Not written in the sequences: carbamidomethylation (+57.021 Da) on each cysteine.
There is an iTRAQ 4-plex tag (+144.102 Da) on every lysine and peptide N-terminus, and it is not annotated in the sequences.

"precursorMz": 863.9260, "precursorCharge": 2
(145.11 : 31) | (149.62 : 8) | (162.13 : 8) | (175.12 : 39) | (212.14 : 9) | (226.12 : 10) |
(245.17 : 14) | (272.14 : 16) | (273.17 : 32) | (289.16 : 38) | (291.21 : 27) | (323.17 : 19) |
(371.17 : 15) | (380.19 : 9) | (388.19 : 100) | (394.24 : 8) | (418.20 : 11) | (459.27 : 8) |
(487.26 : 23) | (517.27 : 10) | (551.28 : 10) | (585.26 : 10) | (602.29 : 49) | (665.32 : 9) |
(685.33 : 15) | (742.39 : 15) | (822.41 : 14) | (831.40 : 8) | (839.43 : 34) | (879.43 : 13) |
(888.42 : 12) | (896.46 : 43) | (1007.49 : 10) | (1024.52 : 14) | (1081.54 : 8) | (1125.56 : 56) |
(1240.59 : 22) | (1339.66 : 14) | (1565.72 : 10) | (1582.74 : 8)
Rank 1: QDVDTQGPPQVENR (prob. 0.99)
Mods: only the fixed ones; Chemical formula: C68[13C]3H115N22[15N]O27; Theoretical neutral mass: 1725.8404 Da; Intensity explained: 89%; Backbone bonds with an ion: 12 of 13; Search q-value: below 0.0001; Source protein: Ciliary microtubule inner protein 2A (Cimip2a, Q9D4K5); Location: 107-120; Organism: Mus musculus; Measured neutral mass: 1725.837 Da; Residues whose order the peaks leave open: P9-Q10
Explained peaks: b2 = 388.19, y10 = 1125.56, b4 = 602.29, y8 = 896.46, y1 = 175.12, y2 = 289.16, y7 = 839.43, b1 = 273.17, intact tag = 145.11, b3 = 487.26, y11 = 1240.59, PPQ internal = 323.17, y2-NH3 = 272.14, b2-NH3 = 371.17, b5-H2O = 685.33, y6 = 742.39, y12 = 1339.66, y9 = 1024.52, a1 = 245.17, y7-NH3 = 822.41, y8-NH3 = 879.43, b7 = 888.42, y3 = 418.20, b4-NH3 = 585.26, PPQVE internal = 551.28, PQ internal = 226.12, y9-NH3 = 1007.49, y4 = 517.27, QGPP internal = 380.19, PPQVEN internal = 665.32, a3 = 459.27, b6 = 831.40

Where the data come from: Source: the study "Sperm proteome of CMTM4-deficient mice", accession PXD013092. The sample is from Mus musculus. Cmtm4 knockout mice made by CRISPR-Cas9 show male infertility. Sperm proteins from pooled knockout and wild-type mice were compared by iTRAQ-labelled quantitative proteomics. Conditions of this sample: material: sperm; itraq mix: Cmtm4 knockout and wild type. Cleaved with trypsin. Tandem mass spectra were obtained on Q Exactive.